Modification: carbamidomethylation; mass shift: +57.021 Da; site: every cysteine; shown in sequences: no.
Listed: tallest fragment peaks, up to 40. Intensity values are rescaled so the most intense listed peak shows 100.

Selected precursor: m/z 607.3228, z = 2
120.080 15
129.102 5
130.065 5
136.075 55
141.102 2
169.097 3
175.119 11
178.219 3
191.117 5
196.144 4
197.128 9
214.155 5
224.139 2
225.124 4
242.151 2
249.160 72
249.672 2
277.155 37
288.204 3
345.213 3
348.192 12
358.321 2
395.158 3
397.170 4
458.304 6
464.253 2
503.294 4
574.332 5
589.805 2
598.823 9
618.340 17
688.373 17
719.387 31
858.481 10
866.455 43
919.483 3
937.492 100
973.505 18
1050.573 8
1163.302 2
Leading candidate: YLAFTCGLIR (confident)
Calculated monoisotopic mass: 1212.6325 Da
Precursor mass error: -1.2 ppm
Explained intensity: 76%
From protein: Trafficking protein particle complex subunit 6B (TRAPPC6B, Q86SZ2)
Precursor neutral mass: 1212.631 Da
Residues whose order the peaks leave open: G7-L8
What each peak is: imm. F (120.080); imm. Y (136.075); y1 (175.119); a2 (249.160); b2 (277.155); y2 (288.204); b3 (348.192); y4 (458.304); y5 (618.340); y6 (719.387); y7 (866.455); y8-H2O (919.483); y8 (937.492); y9 (1050.573)

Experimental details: Sample species: Homo sapiens. Sample details: material: retinal pigment epithelium, organelle-enriched fraction; clinical group: early AMD (Minnesota Grading System stage 2). Proteins were proteolysed with trypsin. Mass spectrometer used: Orbitrap Fusion Lumos.